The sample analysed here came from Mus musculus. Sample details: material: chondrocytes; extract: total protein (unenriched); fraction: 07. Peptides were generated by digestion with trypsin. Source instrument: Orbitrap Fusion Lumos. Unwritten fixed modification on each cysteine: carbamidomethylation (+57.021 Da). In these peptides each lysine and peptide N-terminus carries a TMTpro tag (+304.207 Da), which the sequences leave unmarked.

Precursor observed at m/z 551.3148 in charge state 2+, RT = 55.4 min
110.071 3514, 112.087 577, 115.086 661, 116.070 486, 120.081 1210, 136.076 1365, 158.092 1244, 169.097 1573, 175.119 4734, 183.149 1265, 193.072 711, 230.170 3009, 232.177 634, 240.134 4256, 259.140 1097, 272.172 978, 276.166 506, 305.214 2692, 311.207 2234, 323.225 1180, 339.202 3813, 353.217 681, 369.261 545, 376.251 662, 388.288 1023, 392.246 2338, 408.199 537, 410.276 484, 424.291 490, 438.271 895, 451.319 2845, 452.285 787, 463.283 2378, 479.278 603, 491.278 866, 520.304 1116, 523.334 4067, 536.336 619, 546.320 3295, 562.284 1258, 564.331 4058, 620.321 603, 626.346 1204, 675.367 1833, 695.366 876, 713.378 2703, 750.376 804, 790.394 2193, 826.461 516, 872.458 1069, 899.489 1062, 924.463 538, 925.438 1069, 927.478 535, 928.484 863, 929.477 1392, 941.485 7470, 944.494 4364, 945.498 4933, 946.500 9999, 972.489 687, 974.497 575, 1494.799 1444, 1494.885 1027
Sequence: SSFSITR
Reliability: 0.90
PTMs: only the fixed ones
Chemical formula: C42[13C]7H81N11[15N]2O15
Calculated monoisotopic mass: 1100.6151 Da
Precursor error: -0.0 ppm
Matched intensity: 18%
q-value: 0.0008
Protein match: Thyroid hormone receptor-associated protein 3 (Thrap3, Q569Z6)
Protein positions: 556-562
Taxon: Mus musculus
Neutral mass: 1100.615 Da
Order taken from the database: none
Assigned peaks: y1 at 175.119; b4 at 713.378; cleaved tag at 305.214; b1 at 392.246; y1-NH3 at 158.092; immonium F at 120.081; b3 at 626.346; y2-NH3 at 259.140; b4-H2O at 695.366; b2 at 479.278; immonium R-NH3 at 112.087; b5 at 826.461; y2 at 276.166